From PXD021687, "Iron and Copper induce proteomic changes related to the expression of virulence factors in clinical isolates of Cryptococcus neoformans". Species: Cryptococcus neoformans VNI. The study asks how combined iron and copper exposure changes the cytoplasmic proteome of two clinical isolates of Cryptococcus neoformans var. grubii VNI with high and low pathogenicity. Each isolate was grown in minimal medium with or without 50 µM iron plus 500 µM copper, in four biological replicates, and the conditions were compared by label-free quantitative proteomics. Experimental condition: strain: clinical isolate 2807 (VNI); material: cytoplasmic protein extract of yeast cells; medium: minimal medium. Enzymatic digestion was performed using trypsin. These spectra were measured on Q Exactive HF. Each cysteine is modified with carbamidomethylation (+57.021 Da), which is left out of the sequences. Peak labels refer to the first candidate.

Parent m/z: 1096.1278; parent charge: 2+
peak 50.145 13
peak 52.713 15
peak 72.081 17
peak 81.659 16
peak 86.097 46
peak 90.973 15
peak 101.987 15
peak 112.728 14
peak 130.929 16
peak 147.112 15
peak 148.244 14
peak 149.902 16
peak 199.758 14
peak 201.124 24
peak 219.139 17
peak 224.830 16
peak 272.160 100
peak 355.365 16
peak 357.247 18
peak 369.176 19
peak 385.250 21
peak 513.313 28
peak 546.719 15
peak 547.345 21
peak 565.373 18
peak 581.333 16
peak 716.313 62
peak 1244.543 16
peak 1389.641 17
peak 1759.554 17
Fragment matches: y4+ = 513.31, b2+ +SL = 201.12, b3+ +A = 272.16, b4+ +L = 385.25, a4+ = 357.25, int PGVD = 369.18, Imm-V = 72.08, Imm-L/I = 86.10
Call: SLALPGVDVFLQLPEVQPLR [possible, 60%]